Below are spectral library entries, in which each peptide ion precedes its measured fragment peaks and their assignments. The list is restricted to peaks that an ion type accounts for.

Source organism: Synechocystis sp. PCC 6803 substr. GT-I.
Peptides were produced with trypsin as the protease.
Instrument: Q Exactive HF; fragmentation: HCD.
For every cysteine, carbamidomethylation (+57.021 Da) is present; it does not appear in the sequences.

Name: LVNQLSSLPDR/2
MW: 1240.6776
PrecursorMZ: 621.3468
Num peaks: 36
86.097 64 imm L/I
87.056 9 imm N
88.040 2 imm D
101.071 9 imm Q
175.119 21 y1
185.165 70 a2
213.087 6 int(PD)
213.160 34 b2
214.119 5 int(VN)
242.150 2 int(QL)
243.109 42 int(NQ)
290.148 4 y2
327.202 12 b3
342.177 7 int(VNQ)
356.193 14 int(NQL)
370.172 9 y3-NH3
387.199 40 y3
438.232 3 b4-NH3
449.243 4 y8-H2O++
455.261 10 b4
500.283 10 y4
506.758 2 y9-NH3++
515.269 2 y9++
540.349 2 a5
551.319 3 b5-NH3
568.344 5 b5
587.315 26 y5
656.337 2 y6-H2O
674.347 100 y6
769.421 2 y7-H2O
787.431 58 y7
898.467 5 y8-NH3
915.489 20 y8
1012.509 11 y9-NH3
1029.532 53 y9
1128.604 3 y10
Posterior probability: 99%

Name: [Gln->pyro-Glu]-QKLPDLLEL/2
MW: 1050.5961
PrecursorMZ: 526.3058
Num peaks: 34
84.045 10 a1
84.081 3 imm K-NH3
86.097 100 imm L/I
102.055 24 imm E
132.102 52 y1
199.181 2 int(LL-CO)
211.145 1 int(LP)
213.087 6 int(PD)
222.124 1 b2-H2O
227.176 2 int(LL)
229.118 1 int(DL)
240.134 5 b2
243.134 61 y2-H2O
261.145 6 y2
325.223 2 a3
326.171 17 int(LPD)
335.208 5 b3-H2O
342.203 1 int(DLL)
353.218 14 b3
356.217 2 y3-H2O
374.229 1 y3
439.255 11 int(LPDL)
547.288 3 b5-H2O
565.298 14 b5
568.298 5 int(PDLLE)
650.388 7 a6
660.373 4 b6-H2O
678.382 33 b6
699.392 1 y6
763.472 6 a7
773.456 2 b7-H2O
791.467 11 b7
892.516 2 a8
920.510 4 b8
Posterior probability: 99%

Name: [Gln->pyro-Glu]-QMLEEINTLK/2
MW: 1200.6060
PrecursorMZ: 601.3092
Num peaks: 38
84.045 4 a1
84.081 3 imm K-NH3
86.097 100 imm L/I
102.055 6 imm E
104.053 2 imm M
129.102 4 y1-H2O
130.087 5 y1-NH3
147.113 9 y1
197.129 4 int(TL-H2O)
215.085 4 a2
215.139 12 int(TL)
216.098 2 int(NT)
225.124 3 int(LE-H2O)
228.135 4 int(IN)
241.082 2 int(EE-H2O)
243.080 4 b2
243.134 24 int(LE)
259.092 7 int(EE)
260.197 8 y2
311.171 3 int(INT-H2O)
328.169 4 a3
329.182 3 int(INT)
354.166 2 int(LEE-H2O)
356.164 15 b3
361.244 7 y3
372.177 5 int(LEE)
457.278 1 y4-H2O
458.224 3 int(EINT)
458.262 4 y4-NH3
475.288 20 y4
485.207 6 b4
588.372 22 y5
614.251 1 b5
699.407 6 y6-H2O
717.414 34 y6
828.445 10 y7-H2O
846.458 27 y7
959.539 3 y8
Posterior probability: 99%

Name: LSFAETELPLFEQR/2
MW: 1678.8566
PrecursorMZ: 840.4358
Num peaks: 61
120.081 36 imm F
173.129 3 a2
175.119 5 y1
183.113 1 b2-H2O
191.118 3 int(FA-CO)
201.087 5 int(AE)
201.124 6 b2
207.113 3 int(SF-CO)
213.087 2 int(ET-H2O)
215.139 1 int(EL-CO)
219.113 7 int(FA)
231.097 3 int(ET)
235.108 4 int(SF)
243.134 1 int(EL)
284.124 2 int(AET-H2O)
288.134 2 int(SFA-H2O)
302.134 2 int(AET)
303.178 10 y2
306.145 6 int(SFA)
326.171 1 int(TEL-H2O)
330.181 20 b3-H2O
342.130 1 int(ETE-H2O)
344.181 2 int(TEL)
348.156 4 int(FAE)
348.192 8 b3
360.140 1 int(ETE)
391.234 3 a4
419.229 6 b4
431.179 1 int(AETE)
432.220 8 y3
435.188 6 int(SFAE)
449.203 2 int(FAET)
487.255 1 int(PLFE)
520.277 2 a5
530.261 3 b5-H2O
548.272 3 b5
579.289 7 y4
631.309 4 b6-H2O
649.320 2 b6
692.374 3 y5
731.372 1 y12-H2O++
750.366 1 a7
760.352 8 b7-H2O
771.415 1 y6-H2O
772.398 4 y6-NH3
778.361 4 b7
789.426 100 y6
873.438 2 b8-H2O
885.484 1 y7-NH3
891.447 2 b8
902.510 37 y7
1013.542 2 y8-H2O
1031.552 27 y8
1114.586 2 y9-H2O
1132.600 49 y9
1243.633 6 y10-H2O
1261.643 32 y10
1314.671 2 y11-H2O
1332.680 20 y11
1479.750 4 y12
1566.774 2 y13
Posterior probability: 99%